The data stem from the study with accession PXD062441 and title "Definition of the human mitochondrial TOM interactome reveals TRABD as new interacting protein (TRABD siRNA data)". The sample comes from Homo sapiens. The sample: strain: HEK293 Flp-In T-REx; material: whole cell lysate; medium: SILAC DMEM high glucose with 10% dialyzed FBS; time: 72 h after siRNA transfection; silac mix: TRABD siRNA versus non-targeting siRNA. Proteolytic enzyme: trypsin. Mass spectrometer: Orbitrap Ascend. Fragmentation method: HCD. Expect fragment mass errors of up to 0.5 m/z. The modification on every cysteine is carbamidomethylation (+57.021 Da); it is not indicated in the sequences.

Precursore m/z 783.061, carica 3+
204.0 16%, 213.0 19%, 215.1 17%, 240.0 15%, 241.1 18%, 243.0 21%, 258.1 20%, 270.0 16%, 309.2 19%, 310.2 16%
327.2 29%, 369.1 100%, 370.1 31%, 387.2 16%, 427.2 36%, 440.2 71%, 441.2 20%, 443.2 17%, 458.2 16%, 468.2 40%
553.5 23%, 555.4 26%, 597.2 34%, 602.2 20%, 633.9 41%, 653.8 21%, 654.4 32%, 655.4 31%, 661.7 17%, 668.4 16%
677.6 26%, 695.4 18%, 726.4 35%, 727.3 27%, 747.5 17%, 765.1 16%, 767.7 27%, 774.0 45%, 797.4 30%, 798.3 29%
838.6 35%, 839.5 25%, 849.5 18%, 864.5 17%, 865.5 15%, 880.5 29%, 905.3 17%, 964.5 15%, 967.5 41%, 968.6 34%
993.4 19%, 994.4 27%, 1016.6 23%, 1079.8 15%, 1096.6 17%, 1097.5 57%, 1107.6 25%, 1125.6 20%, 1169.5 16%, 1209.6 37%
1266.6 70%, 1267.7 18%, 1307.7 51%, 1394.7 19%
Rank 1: EDK[Label:13C(6)15N(2)]GTGVVTSVPSDSPDDIAALR[Label:13C(6)15N(4)]
Assignment confidence: confident
Modifications: a heavy SILAC label on K3 and a heavy SILAC label on R23; Calculated mass: 2346.1670 Da; Matched intensity: 34%; Bonds covered: 10 of 22; Source protein: Leucine--tRNA ligase, cytoplasmic (LARS1, Q9P2J5); Location: 382-404; Protein's organism: Homo sapiens; Precursor neutral mass: 2346.161 Da; Order taken from the database: E1-T5, G6-V7, V8-V11, S13-D14, P16-D17, A21-R23
Ion assignments:
369.1 y3
370.1 y3 M+1
440.2 y4
441.2 y4 M+1
553.5 y5
633.9 y12++
668.4 y6
695.4 b7
774.0 b16-H2O++
880.5 y8
905.3 y18++
964.5 b10-H2O
967.5 y9
1016.6 b21-H2O++
1169.5 y11
1266.6 y12
1267.7 y12 M+1